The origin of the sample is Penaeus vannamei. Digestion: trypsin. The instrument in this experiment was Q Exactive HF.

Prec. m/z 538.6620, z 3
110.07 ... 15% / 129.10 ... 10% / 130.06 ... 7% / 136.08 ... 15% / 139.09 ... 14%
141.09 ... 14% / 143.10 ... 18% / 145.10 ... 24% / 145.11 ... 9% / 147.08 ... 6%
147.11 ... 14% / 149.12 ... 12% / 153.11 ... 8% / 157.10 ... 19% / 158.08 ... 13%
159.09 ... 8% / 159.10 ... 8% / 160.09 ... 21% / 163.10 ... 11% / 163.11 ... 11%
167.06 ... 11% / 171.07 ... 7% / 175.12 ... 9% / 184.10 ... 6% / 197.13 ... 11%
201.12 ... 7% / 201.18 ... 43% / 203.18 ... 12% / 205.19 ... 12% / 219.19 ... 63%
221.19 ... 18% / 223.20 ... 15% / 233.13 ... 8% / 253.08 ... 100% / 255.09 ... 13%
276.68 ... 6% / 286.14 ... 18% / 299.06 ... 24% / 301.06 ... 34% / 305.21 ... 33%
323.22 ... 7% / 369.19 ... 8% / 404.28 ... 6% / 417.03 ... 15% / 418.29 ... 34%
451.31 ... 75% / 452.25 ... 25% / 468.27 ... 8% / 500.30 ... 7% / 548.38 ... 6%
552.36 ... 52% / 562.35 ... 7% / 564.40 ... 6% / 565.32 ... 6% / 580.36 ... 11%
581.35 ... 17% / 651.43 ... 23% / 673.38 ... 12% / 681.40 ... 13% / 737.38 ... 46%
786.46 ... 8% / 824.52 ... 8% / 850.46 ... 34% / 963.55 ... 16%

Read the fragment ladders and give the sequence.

Precursor at m/z 538.6620 and 3+, hence neutral mass 1612.964 Da.

We read the y series from the C-terminus, starting from water plus a proton (19.018):
y1 451.31: +432.29 = K(+304.21)
y2 552.36: +101.05 = T
y3 651.43: +99.07 = V
Mass difference, last y ion to MH+: 962.54 = a stretch that the mass alone does not identify

For the b series, read from the N-terminus and start from a proton (1.007):
b1 452.25: +451.24 = M(+15.99) with the terminal +304.21
b2 565.32: +113.07 = L/I
b4 737.38: +172.06 = a gap (could be D + G, in either order)
b5 850.46: +113.08 = L/I
b6 963.55: +113.09 = L/I
Between the last b ion and the whole peptide (MH+ - H2O): 632.41 = a stretch that the mass alone does not identify

Together the steps give (itraq8)-M(ox)L[172.06]LLVTK(itraq8), with each open stretch written as its mass. Any L could be I.

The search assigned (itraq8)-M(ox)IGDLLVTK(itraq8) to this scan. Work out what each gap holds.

GD weighs 172.048, for the gap of 172.06.
Peptide mass: 1612.968 Da (calculated).

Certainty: almost certain
Fragment annotation:
- 276.68: y2++
- 286.14: int IGD
- 451.31: y1
- 452.25: b1
- 552.36: y2
- 565.32: b2
- 651.43: y3
- 673.38: b4-CH4SO
- 737.38: b4
- 786.46: b5-CH4SO
- 850.46: b5
- 963.55: b6